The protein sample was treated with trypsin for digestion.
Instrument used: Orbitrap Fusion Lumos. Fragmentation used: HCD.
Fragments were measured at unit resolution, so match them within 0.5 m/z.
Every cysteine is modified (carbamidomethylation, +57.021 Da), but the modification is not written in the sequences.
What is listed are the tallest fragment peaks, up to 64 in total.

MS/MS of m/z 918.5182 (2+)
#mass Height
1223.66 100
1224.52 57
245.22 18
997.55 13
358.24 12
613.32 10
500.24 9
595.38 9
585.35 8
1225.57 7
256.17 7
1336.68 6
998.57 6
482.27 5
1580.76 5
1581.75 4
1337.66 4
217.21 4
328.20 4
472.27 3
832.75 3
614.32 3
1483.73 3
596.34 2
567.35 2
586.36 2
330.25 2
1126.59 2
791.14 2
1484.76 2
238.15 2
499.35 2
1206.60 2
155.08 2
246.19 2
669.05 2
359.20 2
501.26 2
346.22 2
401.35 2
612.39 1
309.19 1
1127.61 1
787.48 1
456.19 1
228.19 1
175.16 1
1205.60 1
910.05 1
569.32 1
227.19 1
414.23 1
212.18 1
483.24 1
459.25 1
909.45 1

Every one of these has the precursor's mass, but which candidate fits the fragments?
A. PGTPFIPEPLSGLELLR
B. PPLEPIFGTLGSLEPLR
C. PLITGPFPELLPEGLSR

PGTPFIPEPLSGLELLR, listed as A.

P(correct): 0.99
Assigned peaks:
175.16 y1
401.35 y3
787.48 y7
997.55 y9
499.35 y9^2
1126.59 y10
1223.66 y11
1336.68 y12
1483.73 y13
1580.76 y14
791.14 y14^2
155.08 b2
256.17 b3
500.24 b5
613.32 b6
1206.60 y11-NH3
238.15 b3-H2O
482.27 b5-H2O
595.38 b6-H2O
472.27 a5
585.35 a6
483.24 b5-H2O+i
501.26 b5+i
596.34 b6-H2O+i
614.32 b6+i
998.57 y9+i
1127.61 y10+i
1224.52 y11+i
1337.66 y12+i
1484.76 y13+i
1581.75 y14+i